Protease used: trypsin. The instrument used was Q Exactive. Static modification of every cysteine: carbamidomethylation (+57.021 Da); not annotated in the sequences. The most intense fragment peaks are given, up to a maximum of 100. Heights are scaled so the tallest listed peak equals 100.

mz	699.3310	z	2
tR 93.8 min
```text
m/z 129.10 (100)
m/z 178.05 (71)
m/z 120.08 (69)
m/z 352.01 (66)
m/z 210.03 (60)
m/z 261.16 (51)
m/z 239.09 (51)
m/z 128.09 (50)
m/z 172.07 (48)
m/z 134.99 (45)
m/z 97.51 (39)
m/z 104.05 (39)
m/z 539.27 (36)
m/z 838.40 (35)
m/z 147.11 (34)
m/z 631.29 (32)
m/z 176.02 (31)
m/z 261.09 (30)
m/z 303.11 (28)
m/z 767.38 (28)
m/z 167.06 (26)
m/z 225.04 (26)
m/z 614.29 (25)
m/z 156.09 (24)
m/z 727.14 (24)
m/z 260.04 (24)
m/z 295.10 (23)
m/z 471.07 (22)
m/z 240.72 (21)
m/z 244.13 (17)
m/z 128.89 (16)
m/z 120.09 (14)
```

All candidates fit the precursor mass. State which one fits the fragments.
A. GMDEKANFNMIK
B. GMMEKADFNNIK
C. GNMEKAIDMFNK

Answer: C, GNMEKAIDMFNK.

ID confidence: 0.99
Fragment assignments: 147.11 = y1 +K, 261.16 = y2 +N, 539.27 = y4 +MF, 767.38 = y6 +ID, 838.40 = y7 +A, 172.07 = b2 +GN, 303.11 = b3 +M, 631.29 = b6 +EKA, 129.10 = y1-H2O, 244.13 = y2-NH3, 104.05 = imm. M, 120.08 = imm. F